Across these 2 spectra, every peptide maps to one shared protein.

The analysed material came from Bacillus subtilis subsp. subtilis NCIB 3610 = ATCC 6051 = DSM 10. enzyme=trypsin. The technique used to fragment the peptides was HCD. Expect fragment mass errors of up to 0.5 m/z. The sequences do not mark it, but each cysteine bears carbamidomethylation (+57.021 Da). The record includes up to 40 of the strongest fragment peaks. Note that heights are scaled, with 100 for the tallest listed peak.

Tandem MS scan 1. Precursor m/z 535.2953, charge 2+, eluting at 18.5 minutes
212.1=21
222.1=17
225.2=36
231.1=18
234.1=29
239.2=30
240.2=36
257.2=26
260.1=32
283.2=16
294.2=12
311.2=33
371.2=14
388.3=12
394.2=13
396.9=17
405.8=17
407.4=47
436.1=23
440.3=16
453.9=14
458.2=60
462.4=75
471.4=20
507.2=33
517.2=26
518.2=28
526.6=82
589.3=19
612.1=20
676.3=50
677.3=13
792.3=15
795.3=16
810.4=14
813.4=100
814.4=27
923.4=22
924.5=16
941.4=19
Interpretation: KQHSMPTLK, probability 99%
Interpreted peaks: 257.2 b2; 260.1 y2; 394.2 b3; 405.8 b7++; 407.4 y7++; 440.3 y4-H2O; 458.2 y4; 462.4 b8++ or y8-H2O++; 471.4 y8++; 526.6 parent-H2O++; 589.3 y5; 612.1 b5; 676.3 y6; 677.3 y6 M+1; 792.3 b7-H2O; 795.3 y7-H2O; 810.4 b7; 813.4 y7; 814.4 y7 M+1; 923.4 b8; 924.5 b8 M+1; 941.4 y8

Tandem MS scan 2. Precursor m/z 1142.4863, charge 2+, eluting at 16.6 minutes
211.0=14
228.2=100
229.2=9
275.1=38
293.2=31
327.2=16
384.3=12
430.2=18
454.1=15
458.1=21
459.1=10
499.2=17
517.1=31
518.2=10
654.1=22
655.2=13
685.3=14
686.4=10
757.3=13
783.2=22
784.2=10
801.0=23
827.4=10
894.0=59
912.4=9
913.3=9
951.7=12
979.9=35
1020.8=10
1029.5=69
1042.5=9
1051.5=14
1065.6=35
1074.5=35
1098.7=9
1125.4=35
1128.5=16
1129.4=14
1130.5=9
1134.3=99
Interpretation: VQVGDADAASNQSEEEHSHHH, probability 99%
Interpreted peaks: 211.0 b2-NH3; 228.2 b2; 275.1 y2-H2O; 293.2 y2; 327.2 b3; 384.3 b4; 430.2 y3; 499.2 b5; 517.1 y4; 518.2 y4 M+1; 685.3 b7; 783.2 y6; 784.2 y6 M+1; 827.4 b9; 912.4 y7; 1128.5 y9; 1129.4 y9 M+1; 1134.3 parent-NH3++

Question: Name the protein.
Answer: Uncharacterized protein YtkA (ytkA, P40768).

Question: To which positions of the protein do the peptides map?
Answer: KQHSMPTLK (116-124), VQVGDADAASNQSEEEHSHHH (125-145).

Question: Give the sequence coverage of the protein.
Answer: The covered part amounts to 30 of 145 residues (21%).